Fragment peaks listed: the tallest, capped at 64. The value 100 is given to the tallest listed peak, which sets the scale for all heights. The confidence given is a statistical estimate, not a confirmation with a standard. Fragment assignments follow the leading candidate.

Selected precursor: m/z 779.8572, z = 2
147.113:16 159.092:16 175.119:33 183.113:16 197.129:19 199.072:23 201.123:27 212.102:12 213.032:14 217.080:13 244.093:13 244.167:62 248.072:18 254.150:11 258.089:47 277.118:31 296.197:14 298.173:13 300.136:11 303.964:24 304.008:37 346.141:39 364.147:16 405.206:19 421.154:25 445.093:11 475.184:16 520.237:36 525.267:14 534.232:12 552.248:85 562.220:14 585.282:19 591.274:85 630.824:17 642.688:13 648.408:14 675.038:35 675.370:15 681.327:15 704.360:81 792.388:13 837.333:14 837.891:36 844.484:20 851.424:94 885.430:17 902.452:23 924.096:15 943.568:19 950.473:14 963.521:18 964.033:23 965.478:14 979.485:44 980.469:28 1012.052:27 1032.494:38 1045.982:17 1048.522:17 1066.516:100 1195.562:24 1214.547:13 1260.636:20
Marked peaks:
- 175.119: y1
- 405.206: y3
- 520.237: y4
- 591.274: y5
- 704.360: y6
- 851.424: y7
- 979.485: y8
- 1066.516: y9
- 1195.562: y10
- 217.080: b2
- 364.147: b3
- 199.072: b2-18
- 346.141: b3-18
- 475.184: b4-18
- 562.220: b5-18
- 837.333: b7-18
Ranked matches:
#1 ESFESQFLADTER - 99%
Modifications: none | Theoretical neutral mass: 1557.6947 Da | Error: +3.3 ppm | Matched intensity: 38% | Bond coverage: 10 of 12 | From protein: Cullin-1 (CUL1, A0A3Q1M2H6) | Position in protein: 230-242 | Measured neutral mass: 1557.700 Da | Residues the ladder does not order: E1-S2, T11-E12

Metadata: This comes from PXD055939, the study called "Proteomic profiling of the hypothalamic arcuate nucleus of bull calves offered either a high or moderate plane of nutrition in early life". The origin of the sample is Bos taurus. Conditions of this sample: material: hypothalamic arcuate nucleus. The protease here was trypsin. Measured on Q Exactive HF (HCD).